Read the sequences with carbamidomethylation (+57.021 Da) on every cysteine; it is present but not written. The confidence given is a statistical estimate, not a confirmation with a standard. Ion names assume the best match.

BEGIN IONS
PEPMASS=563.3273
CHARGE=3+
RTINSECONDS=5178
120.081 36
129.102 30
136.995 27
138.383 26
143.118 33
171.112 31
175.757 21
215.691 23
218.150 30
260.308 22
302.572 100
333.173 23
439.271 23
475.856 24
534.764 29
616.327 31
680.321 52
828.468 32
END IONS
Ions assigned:
mz,ion
129.102,y1-H2O
143.118,a2
171.112,b2
218.150,y2
333.173,y3
616.327,y6-CH4SO
680.321,y6
Best match: VAAAGLLTVLVSM(+15.99)IDAK - 0.90
PTMs: oxidation on M13 | Molecular formula: C75H134N18O23S | Calculated monoisotopic mass: 1686.9590 Da | Precursor mass error: +0.6 ppm | Share of listed intensity explained: 39% | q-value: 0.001 | Organism: Aspergillus brasiliensis | Precursor neutral mass: 1686.960 Da

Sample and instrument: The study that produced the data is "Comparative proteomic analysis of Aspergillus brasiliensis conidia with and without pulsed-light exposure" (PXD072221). Sample origin: Aspergillus brasiliensis CBS 101740. Sample conditions: strain: CBS 101740; material: conidia; treatment: untreated control; dose: 0 J/cm2. Proteins were digested with trypsin. Instrument: Q Exactive HF.